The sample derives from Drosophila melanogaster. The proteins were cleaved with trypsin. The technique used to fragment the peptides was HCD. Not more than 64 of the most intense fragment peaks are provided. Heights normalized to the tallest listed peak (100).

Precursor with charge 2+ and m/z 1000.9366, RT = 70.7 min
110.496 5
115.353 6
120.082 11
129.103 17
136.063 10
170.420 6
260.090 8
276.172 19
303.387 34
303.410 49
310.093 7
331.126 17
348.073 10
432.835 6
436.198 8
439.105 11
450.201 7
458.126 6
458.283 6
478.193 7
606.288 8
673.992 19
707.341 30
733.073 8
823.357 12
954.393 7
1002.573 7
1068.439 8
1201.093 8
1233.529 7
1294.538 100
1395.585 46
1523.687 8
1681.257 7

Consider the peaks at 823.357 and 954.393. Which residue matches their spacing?
The gap amounts to 131.036; the matching residue is methionine (M) at residue mass 131.040.

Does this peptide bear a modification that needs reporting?
Yes, the following: carbamidomethylation on C15.

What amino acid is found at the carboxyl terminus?
R, arginine.

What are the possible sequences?
1) SDGAFKTPENMSYHC[Carbamidomethyl]TR [firm]

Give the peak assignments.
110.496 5 ?
115.353 6 ?
120.082 11 F immonium
129.103 17 ?
136.063 10 ?
170.420 6 ?
260.090 8 b3
276.172 19 int FK
303.387 34 ?
303.410 49 ?
310.093 7 ?
331.126 17 b4
348.073 10 ?
432.835 6 ?
436.198 8 y3
439.105 11 ?
450.201 7 a5
458.126 6 ?
458.283 6 ?
478.193 7 b5
606.288 8 b6
673.992 19 ?
707.341 30 b7
733.073 8 ?
823.357 12 y6
954.393 7 y7
1002.573 7 ?
1068.439 8 y8
1201.093 8 ?
1233.529 7 ?
1294.538 100 y10
1395.585 46 y11
1523.687 8 y12
1681.257 7 ?

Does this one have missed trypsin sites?
The enzyme failed to cut after K6, giving a count of 1.

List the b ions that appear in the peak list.
b3, b4, b5, b6 and b7.

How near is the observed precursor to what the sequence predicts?
Error in ppm: +3.5 (calculated m/z 1000.9331).